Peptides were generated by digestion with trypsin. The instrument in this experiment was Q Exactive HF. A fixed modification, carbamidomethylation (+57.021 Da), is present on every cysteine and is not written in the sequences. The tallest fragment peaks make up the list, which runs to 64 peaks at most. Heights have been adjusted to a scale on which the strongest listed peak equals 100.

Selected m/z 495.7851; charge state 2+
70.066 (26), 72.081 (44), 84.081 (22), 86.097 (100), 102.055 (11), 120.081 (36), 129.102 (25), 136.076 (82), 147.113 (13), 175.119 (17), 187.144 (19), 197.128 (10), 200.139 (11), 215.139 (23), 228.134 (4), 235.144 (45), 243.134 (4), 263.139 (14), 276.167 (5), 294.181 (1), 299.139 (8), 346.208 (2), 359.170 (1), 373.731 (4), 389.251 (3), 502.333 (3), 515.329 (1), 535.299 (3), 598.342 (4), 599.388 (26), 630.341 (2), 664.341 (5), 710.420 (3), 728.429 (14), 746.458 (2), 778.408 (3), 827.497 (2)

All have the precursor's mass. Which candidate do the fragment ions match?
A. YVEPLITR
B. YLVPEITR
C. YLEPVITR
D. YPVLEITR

Option: A; peptide: YVEPLITR. Per candidate, the matched b and y ions number 8 for A, 4 for B, 4 for C and 4 for D.

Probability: 0.99
Labelled peaks:
  86.097 imm L/I
  136.076 imm Y
  235.144 a2
  72.081 imm V
  599.388 y5
  70.066 imm P
  215.139 IT internal
  187.144 IT-CO internal
  175.119 y1
  728.429 y6
  263.139 b2
  102.055 imm E
  197.128 IT-H2O internal
  276.167 y2
  502.333 y4
  710.420 y6-H2O
  389.251 y3
  827.497 y7